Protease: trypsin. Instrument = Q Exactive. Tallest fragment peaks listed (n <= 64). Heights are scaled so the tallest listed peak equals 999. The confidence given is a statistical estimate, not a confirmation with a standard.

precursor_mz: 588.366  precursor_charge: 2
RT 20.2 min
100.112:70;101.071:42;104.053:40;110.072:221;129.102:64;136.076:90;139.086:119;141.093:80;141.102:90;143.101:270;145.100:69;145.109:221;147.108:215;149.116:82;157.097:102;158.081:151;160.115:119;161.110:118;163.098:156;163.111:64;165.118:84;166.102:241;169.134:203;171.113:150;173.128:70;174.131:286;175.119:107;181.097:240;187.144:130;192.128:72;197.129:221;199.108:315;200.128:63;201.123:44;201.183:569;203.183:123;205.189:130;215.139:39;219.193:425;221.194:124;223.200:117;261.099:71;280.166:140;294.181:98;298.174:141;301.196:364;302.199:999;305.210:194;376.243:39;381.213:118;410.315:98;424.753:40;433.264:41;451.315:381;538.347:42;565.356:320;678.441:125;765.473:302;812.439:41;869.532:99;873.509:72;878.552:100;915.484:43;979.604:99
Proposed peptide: VPTISINK(+304.21) (confidence 0.99)
Mods: an iTRAQ 8-plex tag on K8
Formula: C46[13C]7H94N13[15N]O15
Intensity explained: 22%
Cleavages seen: 6 of 7
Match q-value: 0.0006
Observed mass: 1174.717 Da
Residues whose order the peaks leave open: V1-P2
Fragment ions:
451.315,y1
565.356,y2
678.441,y3
765.473,y4
878.552,y5
979.604,y6
197.129,b2
298.174,b3
280.166,b3-H2O
169.134,a2
305.210,tag ion